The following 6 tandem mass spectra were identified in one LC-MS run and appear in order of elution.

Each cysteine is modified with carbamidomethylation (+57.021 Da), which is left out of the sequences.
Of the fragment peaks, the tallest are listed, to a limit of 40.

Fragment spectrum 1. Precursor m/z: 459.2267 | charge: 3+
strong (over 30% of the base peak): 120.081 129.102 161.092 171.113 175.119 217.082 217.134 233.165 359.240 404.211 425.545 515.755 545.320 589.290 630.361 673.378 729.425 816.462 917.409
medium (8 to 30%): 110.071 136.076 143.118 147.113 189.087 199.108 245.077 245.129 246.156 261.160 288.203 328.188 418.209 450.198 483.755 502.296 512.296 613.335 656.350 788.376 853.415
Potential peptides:
* TPFLEEM[+15.9949]SHIR (confidence 0.99)
Molecular formula: C60H94N16O19S; Error: -1.4 ppm; Matched intensity: 40%
Interpreted peaks: y1 at 175.119, y2 at 288.203, y4 at 512.296, y6 at 788.376, y7 at 917.409, y8++ at 515.755, y9++ at 589.290, y10+++ at 425.545, b2 at 199.108, y7-CH4SO at 853.415, y8-CH4SO++ at 483.755, a2 at 171.113, immonium H at 110.071, immonium F at 120.081

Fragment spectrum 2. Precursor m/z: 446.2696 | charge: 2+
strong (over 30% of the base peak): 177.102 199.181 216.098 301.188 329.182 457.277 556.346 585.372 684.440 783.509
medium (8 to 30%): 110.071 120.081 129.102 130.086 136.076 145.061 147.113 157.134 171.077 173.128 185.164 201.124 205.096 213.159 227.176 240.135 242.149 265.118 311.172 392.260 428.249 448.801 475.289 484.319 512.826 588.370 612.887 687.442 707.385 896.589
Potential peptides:
* GFVLVQTK (confidence 0.98)
Molecular formula: C42H70N10O11; Error: +2.3 ppm; Matched intensity: 31%
Interpreted peaks: y1 at 147.113, y4 at 475.289, y5 at 588.370, y6 at 687.442, b2 at 205.096, y1-H2O at 129.102, y1-NH3 at 130.086, y4-H2O at 457.277, a2 at 177.102, internal VQT-H2O at 311.172, internal VQT at 329.182, immonium F at 120.081
Likely also present: ILSGAIVVKPNVK, charge 3, m/z 446.62; its peaks: b2 at 227.176, y5 at 585.372, y6 at 684.440, y7 at 783.509, y8 at 896.589

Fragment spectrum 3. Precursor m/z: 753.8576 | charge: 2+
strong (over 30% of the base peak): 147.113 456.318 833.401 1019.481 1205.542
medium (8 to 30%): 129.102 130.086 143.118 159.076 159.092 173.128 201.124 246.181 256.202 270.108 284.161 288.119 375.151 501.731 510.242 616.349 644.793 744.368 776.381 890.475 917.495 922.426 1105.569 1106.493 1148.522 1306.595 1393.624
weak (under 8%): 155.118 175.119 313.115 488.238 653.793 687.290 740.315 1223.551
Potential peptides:
* LSTGEWGCCPLVK (confidence 0.99)
Molecular formula: C65H103N17O20S2; Error: -0.0 ppm; Matched intensity: 80%
Interpreted peaks: y1 at 147.113, y2 at 246.181, y4 at 456.318, y5 at 616.349, y6 at 776.381, y7 at 833.401, y8 at 1019.481, y8++ at 510.242, y9 at 1148.522, y10 at 1205.542, y11 at 1306.595, y11++ at 653.793, y12 at 1393.624, b2 at 201.124, b5 at 488.238, y1-H2O at 129.102, y1-NH3 at 130.086, y8-NH3++ at 501.731, y11-H2O++ at 644.793, b3-H2O at 284.161, a2 at 173.128, internal TG at 159.076, internal TGE-H2O at 270.108, internal TGE at 288.119, internal STGE at 375.151, immonium W at 159.092

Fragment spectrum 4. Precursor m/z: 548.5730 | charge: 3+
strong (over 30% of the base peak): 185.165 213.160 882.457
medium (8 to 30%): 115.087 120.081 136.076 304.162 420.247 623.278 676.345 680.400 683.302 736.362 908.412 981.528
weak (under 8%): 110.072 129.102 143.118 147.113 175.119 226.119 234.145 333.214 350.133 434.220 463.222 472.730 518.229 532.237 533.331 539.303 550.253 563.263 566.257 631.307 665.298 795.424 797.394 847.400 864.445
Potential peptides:
* YDDNLEAM[+15.9949]LECVR (confidence 0.90)
Molecular formula: C67H106N18O26S2; Error: +0.3 ppm; Matched intensity: 7%
Interpreted peaks: y1 at 175.119, y3 at 434.220, y4 at 563.263, y5 at 676.345, immonium Y at 136.076
Likely also present: KYEFDPQLGFDER, charge 3, m/z 548.59; its peaks: y2 at 304.162, y4 at 566.257, y5 at 623.278, b5 at 683.302, y6 at 736.362, b7 at 908.412

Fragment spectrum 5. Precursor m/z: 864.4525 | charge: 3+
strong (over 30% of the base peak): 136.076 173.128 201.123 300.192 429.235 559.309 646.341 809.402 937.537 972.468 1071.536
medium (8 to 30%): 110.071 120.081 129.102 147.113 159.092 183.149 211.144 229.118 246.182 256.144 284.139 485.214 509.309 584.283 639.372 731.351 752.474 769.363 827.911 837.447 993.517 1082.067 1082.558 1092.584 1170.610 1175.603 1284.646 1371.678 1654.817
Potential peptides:
* SLVEPLLGQPWSNVVYYSPTDVK (confidence 0.99)
Molecular formula: C121H183N27O36; Error: +1.5 ppm; Matched intensity: 84%
Interpreted peaks: y1 at 147.113, y2 at 246.182, y5 at 559.309, y6 at 646.341, y7 at 809.402, y8 at 972.468, y9 at 1071.536, y10 at 1170.610, y11 at 1284.646, y12 at 1371.678, y14 at 1654.817, y14++ at 827.911, y19++ at 1082.067, b2 at 201.123, b3 at 300.192, b4 at 429.235, b6 at 639.372, b9 at 937.537, y1-H2O at 129.102, a2 at 173.128, internal PL-CO at 183.149, internal PL at 211.144, internal VE at 229.118, internal PW-CO at 256.144, internal PW at 284.139, internal PWSN at 485.214, internal PLLGQ at 509.309, internal PWSNV at 584.283, immonium Y at 136.076, immonium W at 159.092

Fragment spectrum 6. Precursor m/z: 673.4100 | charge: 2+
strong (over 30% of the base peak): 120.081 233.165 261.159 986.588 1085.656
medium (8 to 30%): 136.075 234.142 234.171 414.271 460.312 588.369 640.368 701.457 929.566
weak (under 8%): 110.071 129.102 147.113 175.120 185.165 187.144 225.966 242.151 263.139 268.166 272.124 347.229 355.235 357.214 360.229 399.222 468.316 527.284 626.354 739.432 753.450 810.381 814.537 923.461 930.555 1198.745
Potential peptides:
* FLVGDIIQIISK (confidence 0.99)
Molecular formula: C64H108N14O17; Error: +2.8 ppm; Matched intensity: 81%
Interpreted peaks: y1 at 147.113, y2 at 234.142, y3 at 347.229, y4 at 460.312, y5 at 588.369, y6 at 701.457, y7 at 814.537, y8 at 929.566, y9 at 986.588, y10 at 1085.656, y11 at 1198.745, b2 at 261.159, b3 at 360.229, y1-H2O at 129.102, a2 at 233.165, internal IQ at 242.151, internal VGD at 272.124, internal IIQ at 355.235, internal GDII at 399.222, internal IIQI at 468.316, immonium F at 120.081

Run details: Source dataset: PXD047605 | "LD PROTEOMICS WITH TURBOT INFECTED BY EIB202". The sample is from Scophthalmus maximus. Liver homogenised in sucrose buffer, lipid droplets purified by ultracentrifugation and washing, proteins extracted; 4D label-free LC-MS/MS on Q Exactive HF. Experimental condition: material: liver lipid droplets; time: 48 hours post-injection; treatment: PBS injection (control). Enzyme used for proteolysis: trypsin. How were the spectra acquired? On Q Exactive HF, using HCD.